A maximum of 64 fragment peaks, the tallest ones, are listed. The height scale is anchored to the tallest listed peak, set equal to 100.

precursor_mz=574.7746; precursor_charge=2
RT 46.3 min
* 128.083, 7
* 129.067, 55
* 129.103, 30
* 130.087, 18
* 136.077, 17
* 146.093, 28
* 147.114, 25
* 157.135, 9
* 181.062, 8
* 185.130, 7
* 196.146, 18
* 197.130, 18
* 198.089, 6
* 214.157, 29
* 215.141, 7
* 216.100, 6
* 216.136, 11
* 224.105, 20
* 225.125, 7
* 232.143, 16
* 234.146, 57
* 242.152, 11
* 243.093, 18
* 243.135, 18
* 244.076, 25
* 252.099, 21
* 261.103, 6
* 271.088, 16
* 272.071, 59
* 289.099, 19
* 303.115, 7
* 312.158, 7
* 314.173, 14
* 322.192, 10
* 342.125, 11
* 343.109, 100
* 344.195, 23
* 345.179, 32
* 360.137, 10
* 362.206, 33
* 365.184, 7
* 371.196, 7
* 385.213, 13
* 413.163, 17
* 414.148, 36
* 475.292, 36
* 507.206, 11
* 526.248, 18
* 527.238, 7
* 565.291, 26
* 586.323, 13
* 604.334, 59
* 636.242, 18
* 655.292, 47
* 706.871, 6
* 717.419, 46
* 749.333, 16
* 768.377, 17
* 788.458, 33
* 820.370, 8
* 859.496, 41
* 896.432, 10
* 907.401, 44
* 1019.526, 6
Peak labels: 232.14 y(2), 507.21 y(4), 636.24 y(5), 749.33 y(6), 820.37 y(7), 907.40 y(8), 242.15 b(2), 225.13 b(2)-NH3, 312.16 b(3)-NH3, 214.16 a(2)
Top candidate: QISALEC(cam)N(deam)GR (prob. 90%)
Modified residues: carbamidomethylation on C7 and deamidation on N8; Theoretical neutral mass: 1147.5292 Da; Share of listed intensity explained: 12%; Neutral mass: 1147.535 Da; Residues the ladder does not order: Q1-I2, C7-N8, G9-R10

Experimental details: Origin (species): Bombyx mori. Sample conditions: material: whole animal; time: egg, freshly laid (white); stage: egg. Proteolysis was carried out with trypsin. These are HCD spectra acquired on Orbitrap Exploris 480.